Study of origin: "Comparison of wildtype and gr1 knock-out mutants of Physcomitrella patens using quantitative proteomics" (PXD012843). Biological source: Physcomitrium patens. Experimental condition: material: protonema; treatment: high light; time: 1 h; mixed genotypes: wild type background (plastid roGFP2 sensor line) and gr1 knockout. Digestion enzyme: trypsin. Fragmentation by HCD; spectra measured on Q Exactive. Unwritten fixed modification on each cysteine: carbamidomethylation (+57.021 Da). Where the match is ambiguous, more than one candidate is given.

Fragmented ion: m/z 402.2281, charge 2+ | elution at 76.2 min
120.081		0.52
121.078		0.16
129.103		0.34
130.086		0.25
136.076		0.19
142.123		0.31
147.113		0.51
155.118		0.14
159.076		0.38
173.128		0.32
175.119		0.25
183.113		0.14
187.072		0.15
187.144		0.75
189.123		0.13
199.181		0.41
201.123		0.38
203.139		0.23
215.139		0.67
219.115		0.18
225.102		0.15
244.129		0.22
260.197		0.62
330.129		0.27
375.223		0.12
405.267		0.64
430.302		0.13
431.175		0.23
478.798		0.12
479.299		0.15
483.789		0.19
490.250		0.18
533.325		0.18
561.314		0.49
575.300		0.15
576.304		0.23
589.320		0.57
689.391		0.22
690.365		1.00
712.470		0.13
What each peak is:
- 147.113: y1
- 260.197: y2
- 375.223: y3
- 490.250: y4
- 589.320: y5
- 690.365: y6
- 215.139: b2
- 129.103: y1-H2O
- 130.086: y1-NH3
- 187.144: a2
- 330.129: int. VDD
- 431.175: int. TVDD
Best match: ITVDDIK, probability 0.50 or LTVDDLK, probability 0.50
Observed mass: 802.442 Da